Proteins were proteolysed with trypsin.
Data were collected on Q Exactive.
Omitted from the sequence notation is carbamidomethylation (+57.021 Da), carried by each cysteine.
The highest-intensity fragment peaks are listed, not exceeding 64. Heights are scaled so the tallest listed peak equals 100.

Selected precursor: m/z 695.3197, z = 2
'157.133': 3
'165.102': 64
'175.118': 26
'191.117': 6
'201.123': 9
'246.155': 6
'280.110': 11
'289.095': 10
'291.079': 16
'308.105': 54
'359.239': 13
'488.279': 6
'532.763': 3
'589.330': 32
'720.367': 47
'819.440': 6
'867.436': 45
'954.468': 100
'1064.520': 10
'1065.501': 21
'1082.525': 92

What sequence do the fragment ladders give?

Converting the precursor at m/z 695.3197 (2+) to neutral mass gives 1388.625 Da.

From a start of water plus a proton (19.018), the y ions read from the C-terminal end:
y1 175.118: +156.100 = R
y2 246.155: +71.037 = A
y3 359.239: +113.084 = L/I
y4 488.279: +129.040 = E
y5 589.330: +101.051 = T
y6 720.367: +131.037 = M
y7 867.436: +147.069 = F
y8 954.468: +87.032 = S
y9 1082.525: +128.057 = Q
Final y -> MH+: 307.11 = tentatively C(+57.02) + F, order unknown

From these steps alone: <307.11>QSFMTELAR. Leu and Ile weigh the same, so both are written L.

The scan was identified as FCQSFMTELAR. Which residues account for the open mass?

FC(cam) weighs 307.099, for the gap of 307.11.
Whole peptide: calculated 1388.622 Da, measured 1388.625.

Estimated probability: 99%
Peak assignments: y1 = 175.118 | y2 = 246.155 | a2 = 280.110 | internal-CQ = 289.095 | b2 = 308.105 | y3 = 359.239 | y4 = 488.279 | y9-H2O 2+ = 532.763 | y5 = 589.330 | y6 = 720.367 | y7 = 867.436 | y8 = 954.468 | y9-H2O = 1064.520 | y9-NH3 = 1065.501 | y9 = 1082.525